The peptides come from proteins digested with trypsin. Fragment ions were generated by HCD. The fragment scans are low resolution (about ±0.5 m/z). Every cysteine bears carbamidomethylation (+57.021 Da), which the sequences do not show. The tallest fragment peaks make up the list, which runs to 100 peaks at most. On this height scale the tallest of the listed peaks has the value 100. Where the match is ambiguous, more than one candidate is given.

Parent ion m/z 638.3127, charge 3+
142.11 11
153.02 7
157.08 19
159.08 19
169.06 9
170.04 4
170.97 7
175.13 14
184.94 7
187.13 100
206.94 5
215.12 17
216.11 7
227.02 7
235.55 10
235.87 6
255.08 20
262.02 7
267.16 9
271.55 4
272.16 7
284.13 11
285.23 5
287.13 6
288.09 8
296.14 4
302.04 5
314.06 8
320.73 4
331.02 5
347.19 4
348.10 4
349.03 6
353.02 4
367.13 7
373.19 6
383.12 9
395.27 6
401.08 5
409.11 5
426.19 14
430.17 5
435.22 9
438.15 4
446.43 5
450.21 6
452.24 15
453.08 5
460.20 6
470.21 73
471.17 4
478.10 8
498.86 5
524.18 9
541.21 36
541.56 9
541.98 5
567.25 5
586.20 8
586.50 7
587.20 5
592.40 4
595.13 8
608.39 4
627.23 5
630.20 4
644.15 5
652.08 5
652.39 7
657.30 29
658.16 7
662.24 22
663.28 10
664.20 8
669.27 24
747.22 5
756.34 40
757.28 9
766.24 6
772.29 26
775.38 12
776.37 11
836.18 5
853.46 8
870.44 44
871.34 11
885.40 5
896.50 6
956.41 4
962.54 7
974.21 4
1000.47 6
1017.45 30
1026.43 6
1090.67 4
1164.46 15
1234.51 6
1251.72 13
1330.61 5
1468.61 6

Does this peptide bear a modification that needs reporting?
No modifications to list.

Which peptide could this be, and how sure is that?
TISVTCSFFNSQAPTPR 0.99

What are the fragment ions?
y_1 at 175.13; y_2 at 272.16; y_3 at 373.19; y_4 at 470.21; y_4 2+ at 235.55; y_5 at 541.21; y_6 at 669.27; y_7 at 756.34; y_9 at 1017.45; y_10 at 1164.46; b_2 at 215.12; b_3 at 302.04; b_6 at 662.24; b_8 at 896.50; y_1-H2O at 157.08; y_2-NH3 at 255.08; y_4-H2O at 452.24; y_5-NH3 at 524.18; y_9-NH3 at 1000.47; y_11-NH3 at 1234.51; b_3-H2O at 284.13; b_4-H2O at 383.12; a_2 at 187.13; y_4-H2O M+1 at 453.08; y_4 M+1 at 471.17; b_6 M+1 at 663.28; y_7 M+1 at 757.28

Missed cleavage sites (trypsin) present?
No, none.